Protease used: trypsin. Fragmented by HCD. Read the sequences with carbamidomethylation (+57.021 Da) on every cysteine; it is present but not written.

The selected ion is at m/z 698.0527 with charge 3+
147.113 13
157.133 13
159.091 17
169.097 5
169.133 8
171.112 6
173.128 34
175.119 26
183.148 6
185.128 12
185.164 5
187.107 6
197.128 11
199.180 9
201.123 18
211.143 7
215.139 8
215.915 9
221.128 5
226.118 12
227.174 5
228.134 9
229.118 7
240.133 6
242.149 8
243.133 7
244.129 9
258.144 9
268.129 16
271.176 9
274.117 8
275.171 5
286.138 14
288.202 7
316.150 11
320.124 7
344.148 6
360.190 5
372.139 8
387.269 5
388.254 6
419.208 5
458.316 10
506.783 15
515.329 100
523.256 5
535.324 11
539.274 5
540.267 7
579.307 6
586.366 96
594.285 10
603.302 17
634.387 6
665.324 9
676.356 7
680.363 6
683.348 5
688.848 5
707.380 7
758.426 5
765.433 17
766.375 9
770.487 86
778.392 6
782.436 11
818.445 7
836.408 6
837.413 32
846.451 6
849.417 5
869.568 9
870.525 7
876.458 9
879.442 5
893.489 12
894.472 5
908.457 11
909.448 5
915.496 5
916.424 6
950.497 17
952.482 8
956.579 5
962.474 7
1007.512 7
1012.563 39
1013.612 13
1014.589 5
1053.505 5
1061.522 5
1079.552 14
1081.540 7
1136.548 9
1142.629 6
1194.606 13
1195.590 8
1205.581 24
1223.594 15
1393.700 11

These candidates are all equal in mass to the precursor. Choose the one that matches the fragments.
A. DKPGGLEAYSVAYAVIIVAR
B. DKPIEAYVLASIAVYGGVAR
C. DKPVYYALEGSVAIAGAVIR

DKPVYYALEGSVAIAGAVIR, candidate C. The number of matched b and y ions is 3 for A, 2 for B and 18 for C.

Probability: 0.99
Labelled peaks:
y5+	515.329
y6+	586.366
y8+	770.487
b7+	837.413
y1+	175.119
b11-H2O+	1205.581
b8+	950.497
b11+	1223.594
b9+	1079.552
AL-CO internal	157.133
y11+	1013.612
b2-H2O+	226.118
AL internal	185.128
b13+	1393.700
PV internal	197.128
b6+	766.375
SVA internal	258.144
GAV internal	228.134
y2-NH3+	271.176
b2+	244.129
b10+	1136.548
PV-CO internal	169.133
LE-CO internal	215.139
a11+	1195.590
IAG internal	242.149
LE internal	243.133
y2+	288.202
y16-NH3++	818.445
b9++	540.267
PVYYAL internal	707.380
SV internal	187.107
VA internal	171.112
SVA-H2O internal	240.133
b18-NH3++	894.472
PVYY internal	523.256
SV-H2O internal	169.097
b13-NH3++	688.848
b9-H2O+	1061.522
y10+	956.579
b7++	419.208
PVY internal	360.190
y3+	387.269
Likely interfering peptide: SLDWQMVFLQK (2+, m/z 697.86): y1+ 147.113, b2+ 201.123, y2+ 275.171, b3+ 316.150, y3+ 388.254, y4+ 535.324, y5+ 634.387, y6+ 765.433, y7+ 893.489